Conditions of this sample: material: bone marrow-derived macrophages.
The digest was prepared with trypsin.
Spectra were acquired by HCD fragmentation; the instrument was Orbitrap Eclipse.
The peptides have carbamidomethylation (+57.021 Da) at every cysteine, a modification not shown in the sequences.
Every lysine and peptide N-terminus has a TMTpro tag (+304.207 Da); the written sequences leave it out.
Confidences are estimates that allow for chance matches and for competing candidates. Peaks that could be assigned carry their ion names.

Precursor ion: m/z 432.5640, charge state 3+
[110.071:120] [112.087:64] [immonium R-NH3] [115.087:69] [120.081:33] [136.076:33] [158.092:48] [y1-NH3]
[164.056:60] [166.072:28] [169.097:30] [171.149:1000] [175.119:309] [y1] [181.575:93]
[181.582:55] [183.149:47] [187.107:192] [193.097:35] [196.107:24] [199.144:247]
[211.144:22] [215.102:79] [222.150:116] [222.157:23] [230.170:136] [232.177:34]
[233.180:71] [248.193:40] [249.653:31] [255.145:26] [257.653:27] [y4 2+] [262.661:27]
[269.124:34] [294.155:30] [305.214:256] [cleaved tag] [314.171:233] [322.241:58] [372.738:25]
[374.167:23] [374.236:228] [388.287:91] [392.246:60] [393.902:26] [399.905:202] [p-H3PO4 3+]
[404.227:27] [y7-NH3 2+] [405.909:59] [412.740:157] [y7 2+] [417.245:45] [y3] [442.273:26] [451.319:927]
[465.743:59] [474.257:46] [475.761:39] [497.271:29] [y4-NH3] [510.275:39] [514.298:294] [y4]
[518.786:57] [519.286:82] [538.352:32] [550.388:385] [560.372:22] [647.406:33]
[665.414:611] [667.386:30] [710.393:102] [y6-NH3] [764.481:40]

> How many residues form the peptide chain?
The peptide has 8 residues.

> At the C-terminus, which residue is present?
R (arginine).

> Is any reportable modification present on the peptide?
Yes. The peptide carries the following: phosphorylation on S1.

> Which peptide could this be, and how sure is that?
S[Phospho]PGRPLER [0.99]

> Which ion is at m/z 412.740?
The peak at m/z 412.740 comes from y7 2+, that is, the last 7 residues (PGRPLER), charge 2+.

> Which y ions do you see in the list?
y1, y3, y4 and y7.

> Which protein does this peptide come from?
Citron Rho-interacting kinase (Cit, P49025), residues 1999 to 2006.

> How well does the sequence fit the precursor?
The expected m/z is 432.5646, making the error -1.4 ppm.